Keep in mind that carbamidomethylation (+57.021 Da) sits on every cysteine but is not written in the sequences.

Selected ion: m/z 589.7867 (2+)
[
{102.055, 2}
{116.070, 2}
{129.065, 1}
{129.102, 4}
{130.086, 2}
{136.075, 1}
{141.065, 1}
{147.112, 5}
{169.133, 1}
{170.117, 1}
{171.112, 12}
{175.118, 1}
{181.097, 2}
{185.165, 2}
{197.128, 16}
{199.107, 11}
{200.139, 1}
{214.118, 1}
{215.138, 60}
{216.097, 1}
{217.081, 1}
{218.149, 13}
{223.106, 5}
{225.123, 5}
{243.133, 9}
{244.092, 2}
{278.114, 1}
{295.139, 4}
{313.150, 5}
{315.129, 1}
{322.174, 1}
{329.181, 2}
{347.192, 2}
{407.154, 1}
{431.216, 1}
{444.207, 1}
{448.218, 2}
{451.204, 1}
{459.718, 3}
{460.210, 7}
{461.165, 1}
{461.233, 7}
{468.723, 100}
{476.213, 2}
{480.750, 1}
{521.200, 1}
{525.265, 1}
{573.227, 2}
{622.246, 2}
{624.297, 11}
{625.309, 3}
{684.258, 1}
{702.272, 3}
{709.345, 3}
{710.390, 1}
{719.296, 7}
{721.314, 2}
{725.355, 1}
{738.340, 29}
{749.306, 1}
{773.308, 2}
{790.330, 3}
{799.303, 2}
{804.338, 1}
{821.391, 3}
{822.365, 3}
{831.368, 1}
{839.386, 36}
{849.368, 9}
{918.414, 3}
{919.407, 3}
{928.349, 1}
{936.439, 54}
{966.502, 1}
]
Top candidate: ELPTNYNEAK (confidence 99%)
PTMs: none
Precursor mass error: -2.3 ppm
Explained intensity: 83%
Bonds covered: 9 of 9
Neutral mass: 1177.559 Da
Order not shown by the fragments: none
Annotation:
a1 102.055
y1-H2O 129.102
y1-NH3 130.086
Y immonium 136.075
y1 147.112
internal PT-CO 171.112
internal PT-H2O 181.097
internal PT 199.107
y2-H2O 200.139
a2 215.138
internal TN 216.097
y2 218.149
b2-H2O 225.123
b2 243.133
internal NE 244.092
internal NY 278.114
internal PTN-H2O 295.139
internal PTN 313.150
internal NEA 315.129
b3-H2O 322.174
y3-H2O 329.181
y3 347.192
internal YNE 407.154
y4-NH3 444.207
y8-H2O^2+ 459.718
y8-NH3^2+ 460.210
y4 461.233
y8^2+ 468.723
internal PTNY 476.213
internal NYNE 521.200
y9^2+ 525.265
y5 624.297
internal PTNYNE 719.296
y6-NH3 721.314
y6 738.340
y7-NH3 822.365
y7 839.386
y8-NH3 919.407
y8 936.439

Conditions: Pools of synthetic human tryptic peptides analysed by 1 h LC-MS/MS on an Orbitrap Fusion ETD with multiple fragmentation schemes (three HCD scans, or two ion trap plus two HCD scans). Conditions of this sample: run type: standard. Fragmented using HCD. No biological sample was used; the peptides were synthesised.